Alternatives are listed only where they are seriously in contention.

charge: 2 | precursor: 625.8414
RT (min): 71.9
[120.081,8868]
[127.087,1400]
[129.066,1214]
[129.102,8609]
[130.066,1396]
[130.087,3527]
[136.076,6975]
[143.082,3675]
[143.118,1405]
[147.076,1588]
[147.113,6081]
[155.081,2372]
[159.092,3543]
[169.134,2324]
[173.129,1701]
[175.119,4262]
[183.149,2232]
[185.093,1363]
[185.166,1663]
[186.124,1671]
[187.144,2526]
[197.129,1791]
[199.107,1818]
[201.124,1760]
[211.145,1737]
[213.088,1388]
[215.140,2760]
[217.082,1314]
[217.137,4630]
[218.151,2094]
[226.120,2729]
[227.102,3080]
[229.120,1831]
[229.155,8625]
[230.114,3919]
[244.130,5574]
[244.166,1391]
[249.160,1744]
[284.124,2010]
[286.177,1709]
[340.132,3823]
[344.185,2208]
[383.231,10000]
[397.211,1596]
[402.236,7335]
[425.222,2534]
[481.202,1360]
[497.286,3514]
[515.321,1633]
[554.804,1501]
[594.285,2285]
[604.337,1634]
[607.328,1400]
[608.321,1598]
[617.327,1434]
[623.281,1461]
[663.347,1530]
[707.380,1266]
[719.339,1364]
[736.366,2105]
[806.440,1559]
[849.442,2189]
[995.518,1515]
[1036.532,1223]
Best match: [+43.0058]-VLDDHLIPSAK (90%)
Modified residues: carbamylation on the N-terminus
Elemental formula: C55H91N15O18
Precursor error: +1.3 ppm
Intensity explained: 27%
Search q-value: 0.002
Labelled peaks:
129.102,y_1-H2O+
130.087,y_1-NH3+
143.082,b_1+
147.113,y_1+
201.124,y_2-NH3+
218.151,y_2+
249.160,y_5-H2O++
402.236,y_4+
481.202,int. LDDH
515.321,y_5+
554.804,y_10++
617.327,precursor-NH3++
623.281,b_5+
736.366,b_6+
849.442,b_7+
995.518,y_9+

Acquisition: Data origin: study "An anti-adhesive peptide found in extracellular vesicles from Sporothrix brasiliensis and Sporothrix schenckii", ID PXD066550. Sample organism: Sporothrix sp. Proteins were proteolysed with trypsin. MS/MS on Orbitrap Exploris 480, fragmentation by HCD.